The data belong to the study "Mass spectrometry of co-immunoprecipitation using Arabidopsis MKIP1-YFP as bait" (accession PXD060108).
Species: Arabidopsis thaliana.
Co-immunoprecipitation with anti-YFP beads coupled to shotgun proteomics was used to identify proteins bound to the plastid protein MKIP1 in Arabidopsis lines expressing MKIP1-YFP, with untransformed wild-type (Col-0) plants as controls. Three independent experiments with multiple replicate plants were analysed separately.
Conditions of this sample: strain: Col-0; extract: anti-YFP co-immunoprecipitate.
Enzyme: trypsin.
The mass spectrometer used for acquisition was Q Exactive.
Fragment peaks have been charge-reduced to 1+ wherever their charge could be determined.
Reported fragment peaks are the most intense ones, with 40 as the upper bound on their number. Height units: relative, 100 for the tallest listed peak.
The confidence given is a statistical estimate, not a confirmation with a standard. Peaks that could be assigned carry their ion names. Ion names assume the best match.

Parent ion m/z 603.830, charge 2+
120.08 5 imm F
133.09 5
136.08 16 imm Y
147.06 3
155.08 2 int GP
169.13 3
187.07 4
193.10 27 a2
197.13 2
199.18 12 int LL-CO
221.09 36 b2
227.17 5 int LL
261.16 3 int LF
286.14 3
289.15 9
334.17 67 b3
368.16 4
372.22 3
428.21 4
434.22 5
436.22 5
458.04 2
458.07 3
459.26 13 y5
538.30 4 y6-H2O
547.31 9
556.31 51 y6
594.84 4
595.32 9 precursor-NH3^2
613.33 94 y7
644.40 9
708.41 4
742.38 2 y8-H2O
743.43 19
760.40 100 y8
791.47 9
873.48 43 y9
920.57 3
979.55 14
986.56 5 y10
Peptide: GYLLFGPPGTGK (0.99)
Modifications: none
Molecular formula: C58H87N13O15
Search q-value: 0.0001